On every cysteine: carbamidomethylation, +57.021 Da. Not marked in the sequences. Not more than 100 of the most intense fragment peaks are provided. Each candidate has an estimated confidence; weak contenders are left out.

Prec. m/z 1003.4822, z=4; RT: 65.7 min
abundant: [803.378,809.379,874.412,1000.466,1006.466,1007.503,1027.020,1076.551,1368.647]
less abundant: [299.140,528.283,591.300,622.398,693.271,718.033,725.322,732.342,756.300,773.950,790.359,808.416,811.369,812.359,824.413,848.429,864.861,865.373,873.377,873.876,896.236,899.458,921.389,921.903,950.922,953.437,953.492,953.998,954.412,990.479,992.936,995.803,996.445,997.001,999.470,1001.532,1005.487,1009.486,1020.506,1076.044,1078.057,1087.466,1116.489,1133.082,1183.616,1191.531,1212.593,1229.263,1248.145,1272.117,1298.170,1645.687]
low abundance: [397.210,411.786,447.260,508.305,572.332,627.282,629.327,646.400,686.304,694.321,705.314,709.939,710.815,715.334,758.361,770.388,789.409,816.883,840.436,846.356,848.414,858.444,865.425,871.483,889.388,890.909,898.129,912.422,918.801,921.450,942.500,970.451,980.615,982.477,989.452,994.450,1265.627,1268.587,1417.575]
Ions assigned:
411.79,y7^2
773.95,y13^2
953.49,y16^2 +DED
1027.02,y17^2 +M[Oxidation]
1076.55,y18^2 +V
718.03,y18^3
1133.08,y19^2 +L
1183.62,y20^2 +T
789.41,y20^3
1248.15,y21^2 +E
725.32,b6
953.44,b8 +EV
1116.49,b9 +Y
1417.58,b12 +GED
1645.69,b14 +VE
299.14,a2
Top hit: YYPTAEEVYGEDVETLVM[Oxidation]DEDEQPLEQPIIKPVR 90%
PTMs: oxidation on M18
Matched intensity: 22%
Measured neutral mass: 4009.900 Da

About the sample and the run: Sample from Arabidopsis thaliana. Sample conditions: extract: IgG bead affinity purification, in-gel tryptic digest. Proteolysis was carried out with trypsin. Data were collected on maXis.